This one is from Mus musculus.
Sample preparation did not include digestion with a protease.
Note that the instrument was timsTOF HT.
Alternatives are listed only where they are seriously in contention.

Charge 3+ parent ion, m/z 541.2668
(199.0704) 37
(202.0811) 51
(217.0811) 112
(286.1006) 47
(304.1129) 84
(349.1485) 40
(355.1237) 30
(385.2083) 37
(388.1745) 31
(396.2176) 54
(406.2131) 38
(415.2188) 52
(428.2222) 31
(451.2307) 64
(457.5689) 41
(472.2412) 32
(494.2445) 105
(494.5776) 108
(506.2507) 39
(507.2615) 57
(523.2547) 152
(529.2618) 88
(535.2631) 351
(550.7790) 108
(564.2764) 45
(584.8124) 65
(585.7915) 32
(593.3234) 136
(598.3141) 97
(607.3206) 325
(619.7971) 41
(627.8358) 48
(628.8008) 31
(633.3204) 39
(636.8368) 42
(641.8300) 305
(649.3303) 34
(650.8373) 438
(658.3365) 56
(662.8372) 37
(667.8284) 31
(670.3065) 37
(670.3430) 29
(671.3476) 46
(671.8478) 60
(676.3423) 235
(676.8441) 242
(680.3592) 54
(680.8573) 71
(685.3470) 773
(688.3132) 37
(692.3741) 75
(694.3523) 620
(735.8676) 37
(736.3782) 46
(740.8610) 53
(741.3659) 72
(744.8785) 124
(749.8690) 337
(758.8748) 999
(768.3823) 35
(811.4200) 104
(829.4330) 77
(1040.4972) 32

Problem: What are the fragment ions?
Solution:
- b2, 202.0811
- y2-H2O, 217.0811
- y3-H2O, 304.1129
- b3, 349.1485
- internal-PSSI, 385.2083
- b7-H2O++, 406.2131
- b7++, 415.2188
- internal-PSSIS, 472.2412
- b9++, 507.2615
- prec-H2O+++, 535.2631
- b10++, 550.7790
- b5, 564.2764
- b11-H2O++, 598.3141
- b11++, 607.3206
- b12-H2O++, 641.8300
- b12++, 650.8373
- b13-H2O++, 685.3470
- b6, 692.3741
- b13++, 694.3523
- b14-H2O++, 749.8690
- b14++, 758.8748
- b7-H2O, 811.4200
- b7, 829.4330
- y10-H2O, 1040.4972

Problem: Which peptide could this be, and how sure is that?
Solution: SNFKSKHPSSISSES
Match confidence: 99%

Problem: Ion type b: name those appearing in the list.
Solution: b2, b3, b5, b6, b7, b9, b10, b11, b12, b13 and b14.

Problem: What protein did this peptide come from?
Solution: Seminal vesicle secretory protein 5 (Svs5, P30933), residues 64 to 78.

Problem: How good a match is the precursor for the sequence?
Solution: The m/z calculates to 541.2654, so the error is +2.6 ppm.

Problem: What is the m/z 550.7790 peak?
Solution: m/z 550.7790 represents b10++, namely the first 10 residues (SNFKSKHPSS), charge 2+.